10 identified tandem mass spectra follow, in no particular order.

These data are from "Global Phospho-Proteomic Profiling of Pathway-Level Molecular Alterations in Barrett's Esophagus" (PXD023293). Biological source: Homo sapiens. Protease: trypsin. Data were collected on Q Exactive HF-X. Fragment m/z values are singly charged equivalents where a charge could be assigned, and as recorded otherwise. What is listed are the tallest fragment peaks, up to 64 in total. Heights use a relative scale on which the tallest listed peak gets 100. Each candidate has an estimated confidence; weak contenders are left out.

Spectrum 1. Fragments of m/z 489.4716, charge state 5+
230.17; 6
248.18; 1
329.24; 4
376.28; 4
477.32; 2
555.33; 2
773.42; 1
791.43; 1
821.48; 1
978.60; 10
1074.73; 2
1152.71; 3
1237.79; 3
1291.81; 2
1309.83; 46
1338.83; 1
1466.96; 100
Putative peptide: (+229.16)-VPEPGC(+57.02)TK(+229.16)VPEPGC(+57.02)TK(+229.16)
Est. probability: 90%
Other contenders: nothing close
Mods: a TMT 6/10/11-plex tag on the N-terminus, carbamidomethylation on C6, a TMT 6/10/11-plex tag on K8, carbamidomethylation on C14 and a TMT 6/10/11-plex tag on K16
Elemental formula: C98[13C]12H182N23[15N]3O31S2
From protein: Small proline-rich protein 3 (SPRR3, Q9UBC9)
Taxon: Homo sapiens
Order taken from the database: P2-E3, P4-E11, P12-C14
Peak annotations: 376.28 -> y1 | 477.32 -> y2 | 791.43 -> y5 | 329.24 -> b1 | 555.33 -> b3 | 773.42 -> y5-H2O | 230.17 -> whole tag

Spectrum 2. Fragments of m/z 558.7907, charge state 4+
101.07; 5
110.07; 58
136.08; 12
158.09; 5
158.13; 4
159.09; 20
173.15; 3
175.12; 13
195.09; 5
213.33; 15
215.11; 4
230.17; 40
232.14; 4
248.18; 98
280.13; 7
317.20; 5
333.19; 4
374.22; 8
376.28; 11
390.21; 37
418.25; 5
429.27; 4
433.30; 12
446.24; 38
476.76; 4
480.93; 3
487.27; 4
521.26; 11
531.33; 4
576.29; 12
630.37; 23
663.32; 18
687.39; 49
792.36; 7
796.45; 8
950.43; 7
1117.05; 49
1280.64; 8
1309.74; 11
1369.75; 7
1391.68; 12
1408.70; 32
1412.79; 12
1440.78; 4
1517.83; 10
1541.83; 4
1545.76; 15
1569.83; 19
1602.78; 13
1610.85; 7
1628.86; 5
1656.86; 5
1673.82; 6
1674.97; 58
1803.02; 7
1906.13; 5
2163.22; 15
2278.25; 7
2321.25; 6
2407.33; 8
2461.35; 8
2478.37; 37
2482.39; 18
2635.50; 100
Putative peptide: (+229.16)-SLEADLMQLQEDLAAAER
Est. probability: 90%
Other contenders: nothing close
Mods: a TMT 6/10/11-plex tag on the N-terminus
Elemental formula: C91[13C]4H159N24[15N]O34S
From protein: Myosin-11 (MYH11, P35749)
Position in protein: 1684-1701
Taxon: Homo sapiens
Order taken from the database: L2-E3, D5-D12, L13-E17
Peak annotations: 175.12 -> y1 | 1673.82 -> y15 | 317.20 -> b1 | 630.37 -> b4 | 1602.78 -> b12 | 158.09 -> y1-NH3 | 531.33 -> a3 | 101.07 -> Q immonium | 230.17 -> whole tag

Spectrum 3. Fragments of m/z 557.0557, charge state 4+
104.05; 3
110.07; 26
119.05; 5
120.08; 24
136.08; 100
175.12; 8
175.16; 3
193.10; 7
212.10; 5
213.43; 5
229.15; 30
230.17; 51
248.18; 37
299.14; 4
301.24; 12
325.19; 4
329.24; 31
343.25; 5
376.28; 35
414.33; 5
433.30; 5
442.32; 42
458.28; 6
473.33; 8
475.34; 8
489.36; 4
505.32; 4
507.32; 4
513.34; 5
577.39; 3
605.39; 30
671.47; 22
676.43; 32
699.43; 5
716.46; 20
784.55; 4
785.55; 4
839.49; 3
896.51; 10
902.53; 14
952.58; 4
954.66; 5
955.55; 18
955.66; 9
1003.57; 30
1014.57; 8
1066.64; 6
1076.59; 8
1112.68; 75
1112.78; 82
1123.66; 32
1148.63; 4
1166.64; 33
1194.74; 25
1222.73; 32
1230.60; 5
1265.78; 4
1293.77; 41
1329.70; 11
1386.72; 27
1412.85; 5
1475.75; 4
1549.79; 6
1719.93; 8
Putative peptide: (+229.16)-VLYAYGYYTGEPSK(+229.16)R
Est. probability: 99%
Other contenders: nothing close
Mods: a TMT 6/10/11-plex tag on the N-terminus and a TMT 6/10/11-plex tag on K14
Elemental formula: C99[13C]8H159N21[15N]2O28
From protein: Glutathione S-transferase 3, mitochondrial (MGST3, O14880)
Position in protein: 98-112
Taxon: Homo sapiens
Order taken from the database: G10-E11, P12-K14
Peak annotations: 175.12 -> y1 | 716.46 -> y4 | 902.53 -> y6 | 1003.57 -> y7 | 1166.64 -> y8 | 1329.70 -> y9 | 1386.72 -> y10 | 1549.79 -> y11 | 329.24 -> b1 | 442.32 -> b2 | 605.39 -> b3 | 676.43 -> b4 | 839.49 -> b5 | 896.51 -> b6 | 699.43 -> y4-NH3 | 1148.63 -> y8-H2O | 301.24 -> a1 | 414.33 -> a2 | 577.39 -> a3 | 136.08 -> Y immonium | 230.17 -> whole tag

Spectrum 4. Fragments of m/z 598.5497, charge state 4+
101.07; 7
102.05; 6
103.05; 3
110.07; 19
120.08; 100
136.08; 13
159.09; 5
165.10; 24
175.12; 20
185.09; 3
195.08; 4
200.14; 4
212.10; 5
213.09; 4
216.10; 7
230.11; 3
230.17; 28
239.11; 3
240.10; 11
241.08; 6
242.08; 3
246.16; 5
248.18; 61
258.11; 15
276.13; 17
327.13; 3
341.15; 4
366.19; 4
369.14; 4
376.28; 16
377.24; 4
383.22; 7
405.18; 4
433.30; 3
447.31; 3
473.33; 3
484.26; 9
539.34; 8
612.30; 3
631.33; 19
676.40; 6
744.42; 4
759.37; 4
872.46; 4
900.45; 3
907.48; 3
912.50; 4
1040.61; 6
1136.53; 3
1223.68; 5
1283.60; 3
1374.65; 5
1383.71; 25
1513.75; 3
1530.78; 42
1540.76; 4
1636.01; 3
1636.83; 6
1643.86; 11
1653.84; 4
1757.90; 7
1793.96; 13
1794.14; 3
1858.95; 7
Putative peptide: (+229.16)-FQEQTNIFC(+57.02)SYIFTHAR
Est. probability: 99%
Other contenders: nothing close
Mods: a TMT 6/10/11-plex tag on the N-terminus and carbamidomethylation on C9
Elemental formula: C106[13C]4H160N27[15N]O30S
From protein: Guanylate-binding protein 6 (GBP6, Q6ZN66)
Position in protein: 261-277
Taxon: Homo sapiens
Order taken from the database: Q2-S10
Peak annotations: 175.12 -> y1 | 246.16 -> y2 | 383.22 -> y3 | 484.26 -> y4 | 631.33 -> y5 | 744.42 -> y6 | 907.48 -> y7 | 377.24 -> b1 | 366.19 -> y3-NH3 | 1136.53 -> y9-H2O | 1283.60 -> y10-H2O | 101.07 -> Q immonium | 102.05 -> E immonium | 110.07 -> H immonium | 120.08 -> F immonium | 136.08 -> Y immonium | 230.17 -> whole tag

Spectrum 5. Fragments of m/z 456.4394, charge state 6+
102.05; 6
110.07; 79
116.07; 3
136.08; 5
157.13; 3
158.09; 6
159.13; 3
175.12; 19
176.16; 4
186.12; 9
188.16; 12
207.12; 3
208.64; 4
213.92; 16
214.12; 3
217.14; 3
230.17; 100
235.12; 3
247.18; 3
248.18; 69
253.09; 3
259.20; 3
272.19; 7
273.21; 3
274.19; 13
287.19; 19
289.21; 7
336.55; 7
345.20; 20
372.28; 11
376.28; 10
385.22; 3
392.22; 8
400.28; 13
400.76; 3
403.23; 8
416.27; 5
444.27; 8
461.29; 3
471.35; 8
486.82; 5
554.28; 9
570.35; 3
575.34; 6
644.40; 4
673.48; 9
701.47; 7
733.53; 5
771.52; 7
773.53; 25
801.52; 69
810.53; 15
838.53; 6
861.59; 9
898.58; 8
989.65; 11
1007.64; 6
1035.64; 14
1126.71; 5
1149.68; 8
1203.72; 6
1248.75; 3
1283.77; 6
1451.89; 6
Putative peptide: (+229.16)-DVK(+229.16)PHNVMIDHQQK(+229.16)K(+229.16)
Est. probability: 99%
Other contenders: nothing close
Mods: a TMT 6/10/11-plex tag on the N-terminus, a TMT 6/10/11-plex tag on K3, a TMT 6/10/11-plex tag on K14 and a TMT 6/10/11-plex tag on K15
Elemental formula: C110[13C]16H209N29[15N]4O31S
From protein: Casein kinase II subunit alpha' (CSNK2A2, P19784)
Position in protein: 157-171
Taxon: Homo sapiens
Order taken from the database: M8-D10
Peak annotations: 376.28 -> y1 | 733.53 -> y2 | 861.59 -> y3 | 989.65 -> y4 | 1126.71 -> y5 | 345.20 -> b1 | 444.27 -> b2 | 801.52 -> b3 | 898.58 -> b4 | 1035.64 -> b5 | 1149.68 -> b6 | 575.34 -> b6++ | 1248.75 -> b7 | 486.82 -> y4-NH3++ | 416.27 -> a2 | 773.53 -> a3 | 1007.64 -> a5 | 110.07 -> H immonium | 230.17 -> whole tag

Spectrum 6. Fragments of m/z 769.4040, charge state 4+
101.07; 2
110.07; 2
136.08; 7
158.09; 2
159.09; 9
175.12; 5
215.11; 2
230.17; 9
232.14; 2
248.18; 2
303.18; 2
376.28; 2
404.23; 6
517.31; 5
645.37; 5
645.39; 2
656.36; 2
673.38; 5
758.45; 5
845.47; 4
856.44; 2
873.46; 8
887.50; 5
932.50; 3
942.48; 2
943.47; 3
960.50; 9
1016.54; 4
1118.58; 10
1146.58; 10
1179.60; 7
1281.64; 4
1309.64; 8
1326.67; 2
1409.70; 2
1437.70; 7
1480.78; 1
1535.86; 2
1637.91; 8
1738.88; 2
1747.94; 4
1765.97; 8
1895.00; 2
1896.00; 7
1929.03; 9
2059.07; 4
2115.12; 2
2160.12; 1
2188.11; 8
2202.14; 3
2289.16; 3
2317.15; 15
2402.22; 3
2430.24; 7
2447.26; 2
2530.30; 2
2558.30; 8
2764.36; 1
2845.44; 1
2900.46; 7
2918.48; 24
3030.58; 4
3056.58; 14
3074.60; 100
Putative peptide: (+229.16)-SRAEAESWYQTK(+229.16)YEELQITAGR
Est. probability: 99%
Other contenders: nothing close
Mods: a TMT 6/10/11-plex tag on the N-terminus and a TMT 6/10/11-plex tag on K12
Elemental formula: C130[13C]8H214N34[15N]2O43
From protein: Keratin, type II cytoskeletal 6B (KRT6B, P04259)
Position in protein: 348-369
Taxon: Homo sapiens
Order taken from the database: S1-E4, A5-E6, T11-K12
Peak annotations: 175.12 -> y1 | 232.14 -> y2 | 303.18 -> y3 | 404.23 -> y4 | 517.31 -> y5 | 645.37 -> y6 | 758.45 -> y7 | 887.50 -> y8 | 1016.54 -> y9 | 1179.60 -> y10 | 1637.91 -> y12 | 1765.97 -> y13 | 1929.03 -> y14 | 2115.12 -> y15 | 2202.14 -> y16 | 2402.22 -> y18 | 673.38 -> b4 | 873.46 -> b6 | 960.50 -> b7 | 1146.58 -> b8 | 1309.64 -> b9 | 1437.70 -> b10 | 1896.00 -> b12 | 2059.07 -> b13 | 2188.11 -> b14 | 2317.15 -> b15 | 2430.24 -> b16 | 2558.30 -> b17 | 158.09 -> y1-NH3 | 215.11 -> y2-NH3 | 1747.94 -> y13-H2O | 656.36 -> b4-NH3 | 856.44 -> b6-NH3 | 942.48 -> b7-H2O | 943.47 -> b7-NH3 | 645.39 -> a4 | 845.47 -> a6 | 932.50 -> a7 | 1118.58 -> a8 | 1281.64 -> a9 | 1409.70 -> a10 | 2160.12 -> a14 | 2289.16 -> a15 | 2530.30 -> a17 | 3074.60 -> precursor | 101.07 -> Q immonium | 136.08 -> Y immonium | 159.09 -> W immonium | 230.17 -> whole tag

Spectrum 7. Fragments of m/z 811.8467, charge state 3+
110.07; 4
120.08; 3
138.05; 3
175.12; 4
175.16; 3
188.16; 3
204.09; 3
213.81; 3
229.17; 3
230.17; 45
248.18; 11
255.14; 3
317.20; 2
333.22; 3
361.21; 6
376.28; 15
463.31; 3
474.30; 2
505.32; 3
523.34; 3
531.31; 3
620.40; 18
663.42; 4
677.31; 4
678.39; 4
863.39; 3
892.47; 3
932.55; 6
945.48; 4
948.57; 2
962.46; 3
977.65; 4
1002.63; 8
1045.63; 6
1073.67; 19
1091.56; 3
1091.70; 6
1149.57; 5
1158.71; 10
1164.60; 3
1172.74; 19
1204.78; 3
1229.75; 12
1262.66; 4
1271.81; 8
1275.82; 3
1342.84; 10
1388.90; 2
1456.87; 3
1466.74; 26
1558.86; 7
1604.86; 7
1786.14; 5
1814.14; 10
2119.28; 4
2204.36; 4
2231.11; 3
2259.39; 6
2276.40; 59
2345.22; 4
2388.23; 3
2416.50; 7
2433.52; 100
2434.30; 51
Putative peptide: (+229.16)-SK(+229.16)EEILAINK(+229.16)PFK(+229.16)
Est. probability: 99%
Other contenders: nothing close
Mods: a TMT 6/10/11-plex tag on the N-terminus, a TMT 6/10/11-plex tag on K2, a TMT 6/10/11-plex tag on K10 and a TMT 6/10/11-plex tag on K13
Elemental formula: C102[13C]16H197N21[15N]4O28
From protein: Cocaine esterase (CES2, O00748)
Position in protein: 296-308
Taxon: Homo sapiens
Order taken from the database: K2-E4
Peak annotations: 376.28 -> y1 | 523.34 -> y2 | 620.40 -> y3 | 977.65 -> y4 | 1091.70 -> y5 | 1204.78 -> y6 | 1275.82 -> y7 | 1388.90 -> y8 | 317.20 -> b1 | 932.55 -> b4 | 1045.63 -> b5 | 1158.71 -> b6 | 1229.75 -> b7 | 1342.84 -> b8 | 1456.87 -> b9 | 1814.14 -> b10 | 1786.14 -> a10 | 2433.52 -> precursor | 120.08 -> F immonium | 230.17 -> whole tag

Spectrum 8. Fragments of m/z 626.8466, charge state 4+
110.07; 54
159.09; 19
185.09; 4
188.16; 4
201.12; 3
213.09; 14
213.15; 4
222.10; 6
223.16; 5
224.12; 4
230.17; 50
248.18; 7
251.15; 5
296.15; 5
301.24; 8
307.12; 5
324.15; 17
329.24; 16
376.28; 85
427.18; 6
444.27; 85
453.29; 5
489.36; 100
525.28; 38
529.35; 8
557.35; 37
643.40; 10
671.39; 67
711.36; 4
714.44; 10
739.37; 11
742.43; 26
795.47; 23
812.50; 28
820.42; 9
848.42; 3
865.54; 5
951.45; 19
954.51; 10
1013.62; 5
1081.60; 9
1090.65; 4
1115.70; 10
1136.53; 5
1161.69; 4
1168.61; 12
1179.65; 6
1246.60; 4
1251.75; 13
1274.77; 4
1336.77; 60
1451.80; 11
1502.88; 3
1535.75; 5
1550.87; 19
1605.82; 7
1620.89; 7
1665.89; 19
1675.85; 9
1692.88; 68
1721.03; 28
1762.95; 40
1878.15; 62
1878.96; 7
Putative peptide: (+229.16)-VDINAPDVDVRGPDWHLK(+229.16)
Est. probability: 99%
Other contenders: nothing close
Mods: a TMT 6/10/11-plex tag on the N-terminus and a TMT 6/10/11-plex tag on K18
Elemental formula: C107[13C]8H180N28[15N]2O32
From protein: Neuroblast differentiation-associated protein AHNAK (AHNAK, Q09666)
Position in protein: 3914-3931
Taxon: Homo sapiens
Order taken from the database: V10-R11, G12-D14
Peak annotations: 376.28 -> y1 | 489.36 -> y2 | 812.50 -> y4 | 1081.60 -> y7 | 1336.77 -> y9 | 1451.80 -> y10 | 1550.87 -> y11 | 1665.89 -> y12 | 1762.95 -> y13 | 329.24 -> b1 | 444.27 -> b2 | 557.35 -> b3 | 671.39 -> b4 | 742.43 -> b5 | 954.51 -> b7 | 1168.61 -> b9 | 1692.88 -> b14 | 1878.96 -> b15 | 795.47 -> y4-NH3 | 1675.85 -> b14-NH3 | 301.24 -> a1 | 529.35 -> a3 | 643.40 -> a4 | 714.44 -> a5 | 185.09 -> internal PD-CO | 213.09 -> internal PD | 223.16 -> internal HL-CO | 251.15 -> internal HL | 296.15 -> internal WH-CO | 324.15 -> internal WH | 427.18 -> internal PDVD | 110.07 -> H immonium | 159.09 -> W immonium | 230.17 -> whole tag

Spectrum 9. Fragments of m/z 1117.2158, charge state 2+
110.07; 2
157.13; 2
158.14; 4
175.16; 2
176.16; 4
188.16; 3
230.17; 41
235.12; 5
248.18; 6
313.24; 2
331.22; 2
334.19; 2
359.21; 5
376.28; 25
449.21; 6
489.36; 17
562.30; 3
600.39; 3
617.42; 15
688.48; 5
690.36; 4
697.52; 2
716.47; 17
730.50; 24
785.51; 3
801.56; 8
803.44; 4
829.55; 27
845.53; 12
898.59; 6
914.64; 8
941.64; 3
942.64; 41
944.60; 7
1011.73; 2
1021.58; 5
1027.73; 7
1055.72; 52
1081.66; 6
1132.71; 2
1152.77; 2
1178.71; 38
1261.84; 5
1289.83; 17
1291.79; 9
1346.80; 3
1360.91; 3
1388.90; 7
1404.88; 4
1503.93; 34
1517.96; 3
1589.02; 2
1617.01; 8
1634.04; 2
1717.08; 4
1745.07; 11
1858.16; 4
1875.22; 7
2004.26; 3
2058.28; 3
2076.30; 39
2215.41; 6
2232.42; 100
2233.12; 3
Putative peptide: (+229.16)-EK(+229.16)LILPHVDIQLK(+229.16)
Est. probability: 99%
Other contenders: nothing close
Mods: a TMT 6/10/11-plex tag on the N-terminus, a TMT 6/10/11-plex tag on K2 and a TMT 6/10/11-plex tag on K13
Elemental formula: C96[13C]12H184N21[15N]3O25
From protein: Isocitrate dehydrogenase [NADP], mitochondrial (IDH2, P48735)
Position in protein: 68-80
Taxon: Homo sapiens
Order taken from the database: none
Peak annotations: 376.28 -> y1 | 489.36 -> y2 | 617.42 -> y3 | 730.50 -> y4 | 845.53 -> y5 | 944.60 -> y6 | 1081.66 -> y7 | 1178.71 -> y8 | 1291.79 -> y9 | 1404.88 -> y10 | 1517.96 -> y11 | 1875.22 -> y12 | 359.21 -> b1 | 716.47 -> b2 | 829.55 -> b3 | 942.64 -> b4 | 1055.72 -> b5 | 1152.77 -> b6 | 1289.83 -> b7 | 1388.90 -> b8 | 1503.93 -> b9 | 1617.01 -> b10 | 1745.07 -> b11 | 1858.16 -> b12 | 600.39 -> y3-NH3 | 331.22 -> a1 | 688.48 -> a2 | 801.56 -> a3 | 914.64 -> a4 | 1027.73 -> a5 | 1261.84 -> a7 | 1360.91 -> a8 | 1589.02 -> a10 | 1717.08 -> a11 | 235.12 -> internal PH | 334.19 -> internal PHV | 449.21 -> internal PHVD | 562.30 -> internal PHVDI | 690.36 -> internal PHVDIQ | 697.52 -> internal K(+229.16)LIL | 110.07 -> H immonium | 230.17 -> whole tag

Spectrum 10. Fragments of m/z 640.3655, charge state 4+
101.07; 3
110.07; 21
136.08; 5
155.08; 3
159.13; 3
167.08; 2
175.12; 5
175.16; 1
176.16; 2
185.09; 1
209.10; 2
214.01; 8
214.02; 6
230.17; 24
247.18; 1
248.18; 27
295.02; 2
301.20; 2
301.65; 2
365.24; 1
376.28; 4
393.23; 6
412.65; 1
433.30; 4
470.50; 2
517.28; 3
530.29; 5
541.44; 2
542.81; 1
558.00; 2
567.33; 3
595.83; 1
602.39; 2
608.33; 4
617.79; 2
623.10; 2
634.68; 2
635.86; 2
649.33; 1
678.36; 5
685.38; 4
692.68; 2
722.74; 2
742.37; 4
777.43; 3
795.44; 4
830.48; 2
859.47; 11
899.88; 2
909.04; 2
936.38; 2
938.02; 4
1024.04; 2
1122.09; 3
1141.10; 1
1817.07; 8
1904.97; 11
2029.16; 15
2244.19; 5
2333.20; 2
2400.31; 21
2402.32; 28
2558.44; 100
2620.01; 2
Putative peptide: (+229.16)-YHPDK(+229.16)NK(+229.16)EPGAEEK(+229.16)
Est. probability: 90%
Other contenders: nothing close
Mods: a TMT 6/10/11-plex tag on the N-terminus, a TMT 6/10/11-plex tag on K5, a TMT 6/10/11-plex tag on K7 and a TMT 6/10/11-plex tag on K14
Elemental formula: C103[13C]16H188N24[15N]4O33
From protein: DnaJ homolog subfamily B member 1 (DNAJB1, P25685)
Position in protein: 31-44
Taxon: Homo sapiens
Order taken from the database: P3-D4, K5-E8, P9-E12
Peak annotations: 376.28 -> y1 | 859.47 -> y6 | 1817.07 -> y10 | 909.04 -> y10++ | 2029.16 -> y12 | 722.74 -> y13+++ | 393.23 -> b1 | 530.29 -> b2 | 742.37 -> b4 | 567.33 -> b8+++ | 685.38 -> b12+++ | 365.24 -> a1 | 635.86 -> precursor-H2O++++ | 2558.44 -> precursor | 110.07 -> H immonium | 136.08 -> Y immonium | 230.17 -> whole tag